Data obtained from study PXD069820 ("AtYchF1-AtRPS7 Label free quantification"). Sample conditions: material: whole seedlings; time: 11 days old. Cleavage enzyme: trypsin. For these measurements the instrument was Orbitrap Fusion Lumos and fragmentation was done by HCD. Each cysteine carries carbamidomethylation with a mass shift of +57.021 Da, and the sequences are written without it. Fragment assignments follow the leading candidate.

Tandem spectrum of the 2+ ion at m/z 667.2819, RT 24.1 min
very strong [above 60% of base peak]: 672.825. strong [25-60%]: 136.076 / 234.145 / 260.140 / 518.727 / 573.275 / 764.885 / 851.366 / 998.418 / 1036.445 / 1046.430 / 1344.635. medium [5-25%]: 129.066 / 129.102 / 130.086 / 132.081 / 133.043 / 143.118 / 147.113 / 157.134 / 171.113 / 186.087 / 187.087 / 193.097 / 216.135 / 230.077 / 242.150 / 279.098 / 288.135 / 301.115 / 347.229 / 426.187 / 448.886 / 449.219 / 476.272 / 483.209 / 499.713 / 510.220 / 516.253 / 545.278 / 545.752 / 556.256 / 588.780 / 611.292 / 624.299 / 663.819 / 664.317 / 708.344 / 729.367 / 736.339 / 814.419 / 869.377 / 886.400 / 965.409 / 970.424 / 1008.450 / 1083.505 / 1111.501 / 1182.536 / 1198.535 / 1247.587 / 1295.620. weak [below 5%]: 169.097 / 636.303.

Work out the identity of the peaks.
y1-H2O 129.102
y1-NH3 130.086
Imm-C(cam) 133.043
Imm-Y 136.076
y1 147.113
a2 260.140
b2 288.135
y4 476.272
y5 636.303
y7-NH3 869.377
y7 886.400
y8 1046.430

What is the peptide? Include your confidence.
1. TWCSYCTEVK (98%)
Another precursor seems to contribute: GRGGSTGYDNAVALPAGGRGDEEELSK (4+, m/z 666.57): y2 234.145, y3 347.229, b6 516.253, b7 573.275, b8 736.339, b9 851.366, b10 965.409, b11 1036.445, y12 1247.587, y13 1344.635